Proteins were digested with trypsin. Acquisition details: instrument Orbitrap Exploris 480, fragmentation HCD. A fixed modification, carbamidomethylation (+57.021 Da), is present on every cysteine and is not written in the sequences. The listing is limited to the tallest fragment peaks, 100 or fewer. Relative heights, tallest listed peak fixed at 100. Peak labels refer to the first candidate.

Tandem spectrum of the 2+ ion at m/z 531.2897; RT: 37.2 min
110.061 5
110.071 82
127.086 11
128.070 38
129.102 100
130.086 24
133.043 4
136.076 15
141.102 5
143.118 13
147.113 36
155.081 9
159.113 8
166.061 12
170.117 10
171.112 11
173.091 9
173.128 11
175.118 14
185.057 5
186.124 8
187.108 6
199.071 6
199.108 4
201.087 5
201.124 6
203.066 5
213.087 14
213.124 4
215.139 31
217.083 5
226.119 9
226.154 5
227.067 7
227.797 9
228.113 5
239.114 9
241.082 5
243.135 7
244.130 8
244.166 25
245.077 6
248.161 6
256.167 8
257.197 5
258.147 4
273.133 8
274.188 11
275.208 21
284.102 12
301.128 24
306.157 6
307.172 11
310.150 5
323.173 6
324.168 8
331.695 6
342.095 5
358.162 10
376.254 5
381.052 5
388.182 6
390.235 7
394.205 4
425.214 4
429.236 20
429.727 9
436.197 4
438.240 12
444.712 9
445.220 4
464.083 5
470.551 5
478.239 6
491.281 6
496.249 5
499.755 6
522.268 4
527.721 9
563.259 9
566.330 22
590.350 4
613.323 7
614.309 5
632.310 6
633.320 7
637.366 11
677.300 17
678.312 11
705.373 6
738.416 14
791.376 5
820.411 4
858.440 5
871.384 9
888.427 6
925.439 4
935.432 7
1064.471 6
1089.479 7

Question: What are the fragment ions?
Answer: 147.113 is y1 +K; 244.166 is y2 +P; 566.330 is y6; 637.366 is y7 +A; 738.416 is y8 +T; 438.240 is y9(2+) +H; 187.108 is b2 +SV; 324.168 is b3 +H; 425.214 is b4 +T; 496.249 is b5 +A; 129.102 is y1-18; 130.086 is y1-17; 226.154 is y2-18; 858.440 is y9-17; 429.236 is y9-18(2+); 429.727 is y9-17(2+); 306.157 is b3-18; 478.239 is b5-18; 632.310 is b7-18; 159.113 is a2; 226.119 is int. APG; 310.150 is int. HTA; 323.173 is int. APGP; 110.071 is imm H

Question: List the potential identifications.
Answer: {"SVHTAPGPAPK": 0.99}

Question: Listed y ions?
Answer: y1, y2, y6, y7, y8 and y9.

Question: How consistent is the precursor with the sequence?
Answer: theoretical_mz=531.2905; error=-1.6 ppm.

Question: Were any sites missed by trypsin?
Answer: Missed sites: 0.